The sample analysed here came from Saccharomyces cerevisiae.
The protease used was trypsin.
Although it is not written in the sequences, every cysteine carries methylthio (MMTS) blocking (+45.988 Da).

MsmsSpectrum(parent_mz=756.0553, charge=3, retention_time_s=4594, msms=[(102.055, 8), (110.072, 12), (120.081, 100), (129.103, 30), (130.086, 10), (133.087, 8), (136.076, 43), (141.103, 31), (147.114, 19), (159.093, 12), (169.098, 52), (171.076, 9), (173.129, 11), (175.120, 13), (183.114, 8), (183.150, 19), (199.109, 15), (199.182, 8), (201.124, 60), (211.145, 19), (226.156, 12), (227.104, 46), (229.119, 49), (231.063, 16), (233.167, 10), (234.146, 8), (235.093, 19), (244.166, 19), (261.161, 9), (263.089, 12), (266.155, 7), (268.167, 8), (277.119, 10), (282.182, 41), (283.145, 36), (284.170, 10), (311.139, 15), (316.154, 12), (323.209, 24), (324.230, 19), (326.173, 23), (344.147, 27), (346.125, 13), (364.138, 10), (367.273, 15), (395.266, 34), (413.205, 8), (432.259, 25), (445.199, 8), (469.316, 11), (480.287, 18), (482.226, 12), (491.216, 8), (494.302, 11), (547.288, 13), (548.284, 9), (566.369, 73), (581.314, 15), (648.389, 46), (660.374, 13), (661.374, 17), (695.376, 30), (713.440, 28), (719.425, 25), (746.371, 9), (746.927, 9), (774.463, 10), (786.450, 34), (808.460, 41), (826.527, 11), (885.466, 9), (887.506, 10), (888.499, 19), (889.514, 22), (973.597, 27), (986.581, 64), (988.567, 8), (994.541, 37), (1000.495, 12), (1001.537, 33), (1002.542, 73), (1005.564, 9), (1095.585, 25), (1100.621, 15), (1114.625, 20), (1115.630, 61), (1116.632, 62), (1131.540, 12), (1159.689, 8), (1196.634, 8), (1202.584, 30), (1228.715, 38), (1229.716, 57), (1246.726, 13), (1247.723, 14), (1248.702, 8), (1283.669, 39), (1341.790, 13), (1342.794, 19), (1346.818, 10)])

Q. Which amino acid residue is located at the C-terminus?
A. The residue is lysine (K).

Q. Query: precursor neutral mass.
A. The calculation (m/z − 1.00728) × 3 returns 2265.144 Da.

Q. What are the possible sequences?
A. DDLFEAFGGTLNPGLAPAPVHK 99%

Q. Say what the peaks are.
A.
immonium F: 120.081
y10: 986.581
y6: 648.389
y1-H2O: 129.103
b3: 344.147
y7: 719.425
y9: 889.514
y1: 147.114
y4: 480.287
b2: 231.063
y11: 1100.621
a3: 316.154
immonium H: 110.072
y2: 284.170
y1-NH3: 130.086
immonium E: 102.055
b4: 491.216
Another precursor seems to contribute: APILINNLLDSGIR (2+, m/z 754.94): b2 169.098, y1 175.120, b3 282.182, b4 395.266, y4 432.259, y5 547.288, y6 660.374, y9 1001.537, y10 1114.625